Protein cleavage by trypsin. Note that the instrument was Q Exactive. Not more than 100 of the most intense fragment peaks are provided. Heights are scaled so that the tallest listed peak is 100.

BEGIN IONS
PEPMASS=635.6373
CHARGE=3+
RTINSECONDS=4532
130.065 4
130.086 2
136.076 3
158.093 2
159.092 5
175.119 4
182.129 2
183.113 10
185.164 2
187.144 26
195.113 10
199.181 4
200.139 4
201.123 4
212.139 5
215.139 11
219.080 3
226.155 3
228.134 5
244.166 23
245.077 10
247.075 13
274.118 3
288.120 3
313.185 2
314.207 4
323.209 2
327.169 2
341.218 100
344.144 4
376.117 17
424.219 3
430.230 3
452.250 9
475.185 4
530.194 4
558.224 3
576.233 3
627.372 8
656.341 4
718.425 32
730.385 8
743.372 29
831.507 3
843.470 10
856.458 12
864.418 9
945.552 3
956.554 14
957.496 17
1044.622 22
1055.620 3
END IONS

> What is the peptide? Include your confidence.
MDEVTADSVTLSWEPPK
Match confidence: firm, 99%
Alternatives: -

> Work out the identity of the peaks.
244.166  y2
341.218  y3
656.341  y5
743.372  y6
856.458  y7
957.496  y8
247.075  b2
376.117  b3
475.185  b4
576.233  b5
130.086  y1-NH3
226.155  y2-H2O
323.209  y3-H2O
452.250  y4-H2O
558.224  b5-H2O
219.080  a2
183.113  internal-VT-H2O
187.144  internal-TL-CO
195.113  internal-PP
201.123  internal-VT
215.139  internal-TL
245.077  internal-DE
274.118  internal-SW
288.120  internal-TAD
314.207  internal-VTL
344.144  internal-DEV
159.092  immonium W